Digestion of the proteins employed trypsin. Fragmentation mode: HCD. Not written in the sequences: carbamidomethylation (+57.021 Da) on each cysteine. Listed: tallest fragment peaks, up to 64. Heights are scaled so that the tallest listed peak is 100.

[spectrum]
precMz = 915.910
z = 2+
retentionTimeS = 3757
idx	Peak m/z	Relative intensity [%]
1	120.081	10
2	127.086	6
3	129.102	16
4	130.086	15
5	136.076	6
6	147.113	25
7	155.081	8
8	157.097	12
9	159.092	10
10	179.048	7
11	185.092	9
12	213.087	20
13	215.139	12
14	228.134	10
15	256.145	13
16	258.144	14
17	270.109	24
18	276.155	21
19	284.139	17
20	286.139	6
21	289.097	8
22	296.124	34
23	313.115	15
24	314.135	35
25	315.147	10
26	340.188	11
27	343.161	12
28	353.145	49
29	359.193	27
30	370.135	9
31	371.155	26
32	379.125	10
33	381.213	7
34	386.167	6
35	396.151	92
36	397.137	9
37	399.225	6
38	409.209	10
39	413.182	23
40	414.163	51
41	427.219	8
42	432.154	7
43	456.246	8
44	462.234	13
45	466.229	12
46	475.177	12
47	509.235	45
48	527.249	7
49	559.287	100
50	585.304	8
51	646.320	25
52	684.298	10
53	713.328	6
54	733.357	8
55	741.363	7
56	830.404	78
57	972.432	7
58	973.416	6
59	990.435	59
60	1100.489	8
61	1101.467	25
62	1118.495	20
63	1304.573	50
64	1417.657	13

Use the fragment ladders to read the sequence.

For precursor m/z 915.910 and charge 2+: neutral mass 1829.805 Da.

From a start of water plus a proton (19.018), the y ions read from the C-terminal end:
y1 147.113: +128.095 = K
y2 276.155: +129.042 = E
y3 462.234: +186.079 = W
y4 559.287: +97.053 = P
y5 646.320: +87.033 = S
y6 733.357: +87.037 = S
y7 830.404: +97.047 = P
y8 990.435: +160.031 = C(+57.02)
y9 1118.495: +128.060 = Q
y10 1304.573: +186.078 = W
y11 1417.657: +113.084 = L/I
The last y ion falls 413.16 short of MH+, which corresponds to a gap, left open

b series, reading in from the N-terminus, initial value a proton (1.007):
b? 313.115: +312.108 = a gap, left open
b? 414.163: +101.048 = T
b? 527.249: +113.086 = L/I
b? 713.328: +186.079 = W

These singly charged ions give only part of the sequence: [312.108 Da]TLWQCPSSPWEK. I and L are not distinguished.

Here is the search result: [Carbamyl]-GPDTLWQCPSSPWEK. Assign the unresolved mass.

[Carbamyl]-GPD weighs 312.107, for the gap of 312.108.
Whole peptide: calculated 1829.804 Da, measured 1829.805.

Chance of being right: 99%
Marked peaks: 129.102 y1-H2O, 130.086 y1-NH3, 147.113 y1, 157.097 int. PS-CO, 159.092 Imm-W, 185.092 int. PS, 213.087 int. PD, 215.139 int. TL, 256.145 int. PW-CO, 258.144 y2-H2O, 276.155 y2, 284.139 int. PW, 289.097 int. QC, 296.124 int. PDT-H2O, 313.115 b3, 314.135 int. PDT, 315.147 int. WQ, 386.167 a4, 396.151 b4-H2O, 413.182 int. PWE, 414.163 b4, 427.219 int. PDTL, 432.154 int. CPSS, 462.234 y3, 475.177 int. WQC, 509.235 b5-H2O, 527.249 b5, 559.287 y4, 646.320 y5, 684.298 int. PSSPWE, 713.328 b6, 733.357 y6, 830.404 y7, 972.432 y8-H2O, 973.416 y8-NH3, 990.435 y8, 1100.489 y9-H2O, 1101.467 y9-NH3, 1118.495 y9, 1304.573 y10, 1417.657 y11